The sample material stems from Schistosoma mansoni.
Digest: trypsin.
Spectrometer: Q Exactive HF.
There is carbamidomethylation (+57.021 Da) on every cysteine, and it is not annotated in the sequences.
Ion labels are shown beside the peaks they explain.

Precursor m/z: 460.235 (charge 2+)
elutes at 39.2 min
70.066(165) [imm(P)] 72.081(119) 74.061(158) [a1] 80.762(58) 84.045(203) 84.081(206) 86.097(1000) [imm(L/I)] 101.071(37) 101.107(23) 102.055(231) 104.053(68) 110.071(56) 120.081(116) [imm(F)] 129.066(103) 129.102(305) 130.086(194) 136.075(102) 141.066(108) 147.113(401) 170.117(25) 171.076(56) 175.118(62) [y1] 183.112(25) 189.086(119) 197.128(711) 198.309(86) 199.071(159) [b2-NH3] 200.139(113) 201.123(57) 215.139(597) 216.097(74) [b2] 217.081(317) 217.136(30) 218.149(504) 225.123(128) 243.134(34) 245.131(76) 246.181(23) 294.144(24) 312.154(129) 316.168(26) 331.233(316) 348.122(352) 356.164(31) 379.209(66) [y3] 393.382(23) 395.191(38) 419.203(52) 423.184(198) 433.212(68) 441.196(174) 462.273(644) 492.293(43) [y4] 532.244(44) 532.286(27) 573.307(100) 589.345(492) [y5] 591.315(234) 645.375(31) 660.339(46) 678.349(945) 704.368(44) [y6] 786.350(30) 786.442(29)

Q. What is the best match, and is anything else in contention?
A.
1. TNDPIFGR, 99%

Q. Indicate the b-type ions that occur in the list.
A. b2.

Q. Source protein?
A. Uncharacterized protein (G4V7X3), residues 44 to 51.

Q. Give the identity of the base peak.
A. The ion imm(L/I) accounts for m/z 86.097: the immonium ion of leucine or isoleucine.